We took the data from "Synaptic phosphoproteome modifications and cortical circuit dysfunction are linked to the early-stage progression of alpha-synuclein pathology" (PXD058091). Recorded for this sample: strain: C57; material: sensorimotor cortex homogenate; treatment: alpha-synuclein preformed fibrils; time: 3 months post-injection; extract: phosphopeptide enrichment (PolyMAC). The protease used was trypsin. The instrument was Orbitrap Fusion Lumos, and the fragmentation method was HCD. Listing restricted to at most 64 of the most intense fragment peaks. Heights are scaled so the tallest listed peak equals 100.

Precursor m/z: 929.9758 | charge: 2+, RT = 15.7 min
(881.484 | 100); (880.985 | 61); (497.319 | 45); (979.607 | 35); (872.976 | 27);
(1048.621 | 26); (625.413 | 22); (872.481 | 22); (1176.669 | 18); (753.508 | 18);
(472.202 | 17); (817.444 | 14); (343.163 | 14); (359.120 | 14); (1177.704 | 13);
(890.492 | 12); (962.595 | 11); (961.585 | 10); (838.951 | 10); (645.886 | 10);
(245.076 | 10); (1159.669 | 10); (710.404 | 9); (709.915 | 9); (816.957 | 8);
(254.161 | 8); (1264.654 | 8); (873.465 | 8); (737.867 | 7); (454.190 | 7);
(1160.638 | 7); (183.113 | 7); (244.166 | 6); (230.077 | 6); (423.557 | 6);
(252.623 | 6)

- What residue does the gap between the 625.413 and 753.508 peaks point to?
  The step is 128.095; lysine (K) has residue mass 128.095 and matches it.

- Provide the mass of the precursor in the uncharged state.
  Taking the proton mass 1.00728 off the m/z and then multiplying by 2 gives 1857.937 Da.

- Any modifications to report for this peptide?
  Yes; phosphorylation on S7.

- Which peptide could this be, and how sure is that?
  LNDELQS[Phospho]PEKKPRPK 0.99

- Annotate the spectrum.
  230.077: ND internal, 244.166: y2, 245.076: DE internal, 254.161: PR internal, 343.163: b3, 359.120: NDE internal, 454.190: b4-H2O, 472.202: b4, 497.319: y4, 625.413: y5, 709.915: y12-H3PO4^2, 753.508: y6, 880.985: precursor-H3PO4^2, 881.484: precursor-H3PO4^2 isotope, 961.585: y8-H2O, 962.595: y8-H2O isotope, 979.607: y8, 1048.621: y9-H3PO4, 1176.669: y10-H3PO4, 1264.654: b11-H3PO4

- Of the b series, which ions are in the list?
  b3 and b4.

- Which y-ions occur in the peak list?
  y2, y4, y5, y6 and y8.

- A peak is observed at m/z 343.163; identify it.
  The ion b3 gives the peak at m/z 343.163; it corresponds to the first 3 residues (LND), charge 1+.

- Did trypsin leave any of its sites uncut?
  It contains 1, located after K10.